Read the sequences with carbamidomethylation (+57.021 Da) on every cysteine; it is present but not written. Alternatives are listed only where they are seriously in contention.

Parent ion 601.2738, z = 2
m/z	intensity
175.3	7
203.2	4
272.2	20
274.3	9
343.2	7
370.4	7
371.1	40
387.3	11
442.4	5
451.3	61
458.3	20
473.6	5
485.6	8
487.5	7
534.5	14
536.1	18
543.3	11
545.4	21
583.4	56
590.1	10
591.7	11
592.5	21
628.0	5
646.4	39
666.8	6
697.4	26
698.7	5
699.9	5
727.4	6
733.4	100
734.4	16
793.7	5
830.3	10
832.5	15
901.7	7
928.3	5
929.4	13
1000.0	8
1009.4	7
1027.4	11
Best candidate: SDS[Phospho]VSTSALVR
Certainty: 0.90
Other candidates: S[Phospho]DSVSTSALVR (0.05)
PTMs: phosphorylation on S3
Calculated monoisotopic mass: 1200.5387 Da
Precursor error: -4.7 ppm
Intensity explained: 66%
Backbone bonds with an ion: 9 of 10
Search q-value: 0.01
Interpreted peaks (first sequence): 175.3 = y1 | 203.2 = b2 | 272.2 = b3-H3PO4 | 274.3 = y2 | 371.1 = b4-H3PO4 | 387.3 = y3 | 451.3 = y9-H3PO4²⁺ | 458.3 = y4 | 545.4 = y5 | 592.5 = prec-H2O²⁺ | 646.4 = y6 | 733.4 = y7 | 734.4 = y7 isotope | 830.3 = b9-H3PO4 | 832.5 = y8 | 901.7 = y9-H3PO4 | 928.3 = b9 | 929.4 = b10-H3PO4 | 1009.4 = b10-H2O | 1027.4 = b10

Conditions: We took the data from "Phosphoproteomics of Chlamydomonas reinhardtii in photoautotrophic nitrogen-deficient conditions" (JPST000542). The study asks which phosphorylation events depend on the kinase TAR1 in Chlamydomonas reinhardtii under photoautotrophic nitrogen-deficient conditions with air containing 5% CO2. Wild type, the tar1-1 mutant and a third line (C1, probably a complemented line) were sampled at 0, 0.5 and 6 h, with four replicates each, for phosphoproteomics. The sample: organism: Chlamydomonas reinhardtii; material: cells; medium: photoautotrophic, nitrogen-deficient, air with 5% CO2. The proteins underwent trypsin digestion. Recorded on LTQ Orbitrap. Fragments were measured at unit resolution, so match them within 0.5 m/z.